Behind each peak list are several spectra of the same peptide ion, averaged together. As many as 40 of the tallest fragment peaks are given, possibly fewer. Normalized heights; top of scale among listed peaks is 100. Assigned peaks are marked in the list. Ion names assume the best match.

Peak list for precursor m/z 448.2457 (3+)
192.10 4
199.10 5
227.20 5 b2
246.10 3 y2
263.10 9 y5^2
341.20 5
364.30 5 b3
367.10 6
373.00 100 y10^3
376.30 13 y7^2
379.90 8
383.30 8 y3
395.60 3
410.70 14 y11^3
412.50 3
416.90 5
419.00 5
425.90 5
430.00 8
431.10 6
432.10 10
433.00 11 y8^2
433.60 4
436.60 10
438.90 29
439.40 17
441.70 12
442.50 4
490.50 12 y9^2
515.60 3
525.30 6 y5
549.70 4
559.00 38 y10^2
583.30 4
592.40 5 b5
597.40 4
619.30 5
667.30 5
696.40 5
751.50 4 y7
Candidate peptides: {"ILHDLPEAAHAR": "confident, 99%"}
Modifications: none; Calculated monoisotopic mass: 1341.7153 Da; Matched intensity: 57%; Bond coverage: 8 of 11; Source protein: Large ribosomal subunit protein uL3m (mrpl9, Q9P6P6); Residues the ladder does not order: P6-E7, A11-R12

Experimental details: Sample: Schizosaccharomyces pombe. How were the ions fragmented? By CID. Fragments were measured at unit resolution, so match them within 0.5 m/z.